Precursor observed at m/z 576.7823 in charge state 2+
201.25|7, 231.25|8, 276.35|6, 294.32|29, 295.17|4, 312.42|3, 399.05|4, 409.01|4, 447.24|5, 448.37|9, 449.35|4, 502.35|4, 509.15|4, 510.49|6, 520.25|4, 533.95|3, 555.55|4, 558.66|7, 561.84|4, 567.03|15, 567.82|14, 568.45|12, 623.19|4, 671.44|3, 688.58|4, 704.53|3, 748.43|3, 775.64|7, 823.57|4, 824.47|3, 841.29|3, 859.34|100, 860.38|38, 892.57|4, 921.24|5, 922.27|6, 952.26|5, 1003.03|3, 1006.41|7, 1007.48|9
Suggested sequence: not identified
Neutral mass: 1151.550 Da

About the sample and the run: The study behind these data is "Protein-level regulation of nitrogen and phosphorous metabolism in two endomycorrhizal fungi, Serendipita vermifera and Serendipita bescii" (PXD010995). The sample comes from Serendipita vermifera MAFF 305830. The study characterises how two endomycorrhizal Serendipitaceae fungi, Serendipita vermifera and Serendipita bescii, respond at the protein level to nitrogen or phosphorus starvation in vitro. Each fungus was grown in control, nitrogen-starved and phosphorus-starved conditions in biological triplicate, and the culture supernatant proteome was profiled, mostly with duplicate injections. Fungal material lysed in SDS buffer, proteins TCA-precipitated, denatured, reduced and trypsin-digested; peptides analysed by two-dimensional LC-MS/MS on an LTQ Orbitrap. Experimental condition: method: 2D LC-MS/MS, LTQ Orbitrap. Digestion was done with trypsin. Fragment masses are of low resolution, good to about 0.5 m/z.